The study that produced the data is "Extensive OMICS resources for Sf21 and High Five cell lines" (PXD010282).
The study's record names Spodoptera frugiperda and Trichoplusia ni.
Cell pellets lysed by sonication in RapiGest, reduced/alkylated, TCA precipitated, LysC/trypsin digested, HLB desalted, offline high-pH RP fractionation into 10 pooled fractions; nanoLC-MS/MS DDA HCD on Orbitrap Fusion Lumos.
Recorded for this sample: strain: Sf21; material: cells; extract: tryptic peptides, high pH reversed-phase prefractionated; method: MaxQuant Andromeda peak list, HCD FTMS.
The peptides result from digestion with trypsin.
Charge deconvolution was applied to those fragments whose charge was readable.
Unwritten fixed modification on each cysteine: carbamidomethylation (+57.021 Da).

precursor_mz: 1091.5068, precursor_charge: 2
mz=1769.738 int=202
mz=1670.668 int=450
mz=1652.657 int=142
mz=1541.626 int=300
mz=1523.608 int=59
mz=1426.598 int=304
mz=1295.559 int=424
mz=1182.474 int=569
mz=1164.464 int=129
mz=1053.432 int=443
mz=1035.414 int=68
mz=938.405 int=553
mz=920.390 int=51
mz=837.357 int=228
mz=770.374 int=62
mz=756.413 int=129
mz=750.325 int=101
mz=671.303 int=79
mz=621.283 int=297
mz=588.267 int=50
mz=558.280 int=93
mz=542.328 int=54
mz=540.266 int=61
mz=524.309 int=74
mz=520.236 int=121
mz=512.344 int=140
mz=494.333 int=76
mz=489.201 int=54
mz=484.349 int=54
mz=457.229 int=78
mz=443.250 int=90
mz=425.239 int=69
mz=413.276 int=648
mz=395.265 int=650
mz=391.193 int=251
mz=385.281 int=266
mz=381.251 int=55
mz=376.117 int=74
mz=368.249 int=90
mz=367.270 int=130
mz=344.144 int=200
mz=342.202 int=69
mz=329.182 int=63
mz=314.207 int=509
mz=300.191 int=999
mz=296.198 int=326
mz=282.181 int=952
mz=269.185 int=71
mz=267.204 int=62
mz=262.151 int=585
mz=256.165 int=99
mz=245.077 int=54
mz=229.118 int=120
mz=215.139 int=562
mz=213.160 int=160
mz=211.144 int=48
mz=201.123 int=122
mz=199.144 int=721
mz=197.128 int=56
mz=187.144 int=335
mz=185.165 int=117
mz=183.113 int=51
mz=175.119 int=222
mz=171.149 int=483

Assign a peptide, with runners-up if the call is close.
VVTLVEDMLEDTSETEESR
Chance of being right: 99%

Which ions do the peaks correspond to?
a2 171.149, y1 175.119, internal VT-18 183.113, internal LV-28 185.165, internal TL-28 187.144, internal TL-18 197.128, b2 199.144, internal VT 201.123, internal LV 213.160, internal TL 215.139, internal VE 229.118, internal ED 245.077, y2 262.151, b3-18 282.181, internal VTL-18 296.198, b3 300.191, internal VTL 314.207, internal LVE 342.202, internal VED 344.144, internal EDM 376.117, a4 385.281, y3 391.193, b4-18 395.265, b4 413.276, internal TLVE 443.250, internal LVED 457.229, a5 484.349, internal EDML 489.201, b5-18 494.333, b5 512.344, y4 520.236, y5 621.283, y6 750.325, b7 756.413, y7 837.357, y8-18 920.390, y8 938.405, y9-18 1035.414, y9 1053.432, y10-18 1164.464, y10 1182.474, y11 1295.559, y12 1426.598, y13-18 1523.608, y13 1541.626, y14-18 1652.657, y14 1670.668, y15 1769.738

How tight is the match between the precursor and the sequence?
The error is -0.2 ppm relative to the theoretical m/z of 1091.5070.

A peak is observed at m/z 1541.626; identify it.
The ion observed at m/z 1541.626 is y13. It represents the last 13 residues (DMLEDTSETEESR), charge 1+.

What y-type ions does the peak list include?
y1, y2, y3, y4, y5, y6, y7, y8, y9, y10, y11, y12, y13, y14 and y15.

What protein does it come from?
peptidylprolyl isomerase (LOC118269798, A0A2H1W3B0, Spodoptera frugiperda), residues 282 to 300.